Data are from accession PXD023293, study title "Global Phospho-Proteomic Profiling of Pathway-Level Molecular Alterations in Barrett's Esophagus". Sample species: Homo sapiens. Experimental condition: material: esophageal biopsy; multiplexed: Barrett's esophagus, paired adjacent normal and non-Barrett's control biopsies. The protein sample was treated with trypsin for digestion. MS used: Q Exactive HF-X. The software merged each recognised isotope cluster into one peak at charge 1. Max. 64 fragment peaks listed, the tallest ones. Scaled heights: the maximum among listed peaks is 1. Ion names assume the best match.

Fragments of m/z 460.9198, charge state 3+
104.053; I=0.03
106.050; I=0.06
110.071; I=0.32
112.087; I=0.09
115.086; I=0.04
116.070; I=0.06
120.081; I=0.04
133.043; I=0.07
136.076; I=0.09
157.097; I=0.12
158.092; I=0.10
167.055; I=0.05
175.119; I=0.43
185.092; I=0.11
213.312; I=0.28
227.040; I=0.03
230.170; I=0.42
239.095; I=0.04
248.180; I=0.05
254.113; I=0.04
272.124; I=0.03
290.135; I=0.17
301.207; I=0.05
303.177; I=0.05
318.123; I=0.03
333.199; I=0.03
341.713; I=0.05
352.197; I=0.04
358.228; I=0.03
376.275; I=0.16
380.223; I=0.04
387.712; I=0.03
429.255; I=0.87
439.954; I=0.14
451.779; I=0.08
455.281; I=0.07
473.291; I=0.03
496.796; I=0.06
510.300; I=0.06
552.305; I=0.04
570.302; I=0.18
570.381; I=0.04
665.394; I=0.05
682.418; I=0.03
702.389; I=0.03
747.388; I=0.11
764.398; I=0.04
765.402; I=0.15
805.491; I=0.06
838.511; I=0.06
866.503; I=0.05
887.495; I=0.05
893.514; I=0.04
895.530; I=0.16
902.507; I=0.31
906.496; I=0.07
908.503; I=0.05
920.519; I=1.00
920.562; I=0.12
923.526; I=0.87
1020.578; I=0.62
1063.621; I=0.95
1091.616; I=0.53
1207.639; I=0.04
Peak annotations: y1 at 106.050; imm R-NH3 at 112.087; tag ion at 230.170; y3-H2O at 272.124; y3 at 290.135; b1 at 301.207; b4-NH3++ at 333.199; b4++ at 341.713; b4-NH3 at 665.394; b4 at 682.418; a6 at 838.511; b6 at 866.503; a7 at 895.530; b7-NH3 at 906.496; b7 at 923.526; b8 at 1020.578; a9 at 1063.621; b9 at 1091.616
Assignment: (tmt)-ARPQPSGPAPSS (very high)
Modified residues: a TMT 6/10/11-plex tag on the N-terminus; Formula: C56[13C]4H98N17[15N]O19; Matched intensity: 42%; Backbone bonds with an ion: 7 of 11; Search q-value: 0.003; Source protein: Non-structural maintenance of chromosomes element 3 homolog (NSMCE3, Q96MG7); Precursor neutral mass: 1379.738 Da